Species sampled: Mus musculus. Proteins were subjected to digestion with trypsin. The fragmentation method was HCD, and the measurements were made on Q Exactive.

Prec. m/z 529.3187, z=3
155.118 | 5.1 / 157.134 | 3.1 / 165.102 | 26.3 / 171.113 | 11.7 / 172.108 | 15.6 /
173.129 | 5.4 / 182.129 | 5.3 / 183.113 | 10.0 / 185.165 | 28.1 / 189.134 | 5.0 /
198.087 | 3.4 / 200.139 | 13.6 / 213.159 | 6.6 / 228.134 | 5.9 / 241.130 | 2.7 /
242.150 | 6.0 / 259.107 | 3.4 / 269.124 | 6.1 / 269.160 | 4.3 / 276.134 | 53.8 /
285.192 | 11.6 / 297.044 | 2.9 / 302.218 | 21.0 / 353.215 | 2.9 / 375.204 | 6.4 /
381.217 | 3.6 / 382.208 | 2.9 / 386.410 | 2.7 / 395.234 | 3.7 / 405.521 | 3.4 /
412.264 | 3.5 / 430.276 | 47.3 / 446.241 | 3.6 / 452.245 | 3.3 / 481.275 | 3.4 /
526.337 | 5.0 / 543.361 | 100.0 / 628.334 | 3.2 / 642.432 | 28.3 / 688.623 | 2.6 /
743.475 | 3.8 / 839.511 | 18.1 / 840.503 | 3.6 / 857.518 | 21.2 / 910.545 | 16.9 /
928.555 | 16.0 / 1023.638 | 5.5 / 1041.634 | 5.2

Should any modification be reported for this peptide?
Yes, the following: methylation on R15.

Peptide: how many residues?
15 residues in total.

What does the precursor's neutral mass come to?
Computed: 1584.934 Da. Method: (m/z − 1.00728) × 3.

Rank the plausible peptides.
GLFQVLAGGTVLQLR[+14.0157]
Assignment confidence: 90%

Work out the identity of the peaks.
b2 = 171.113, y1-NH3 = 172.108, internal VL-CO = 185.165, y1 = 189.134, internal QV-CO = 200.139, internal VL = 213.159, internal QV = 228.134, internal LQ = 242.150, internal FQ = 276.134, y2-NH3 = 285.192, y2 = 302.218, internal FQV = 375.204, y3-H2O = 412.264, y3 = 430.276, b4 = 446.241, y4-NH3 = 526.337, y4 = 543.361, y5 = 642.432, y6 = 743.475, y8-H2O = 839.511, y8 = 857.518, y9-H2O = 910.545, y9 = 928.555, y10-H2O = 1023.638, y10 = 1041.634

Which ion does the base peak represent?
The peak at m/z 543.361 belongs to y4, i.e. the last 4 residues (LQLR), charge 1+.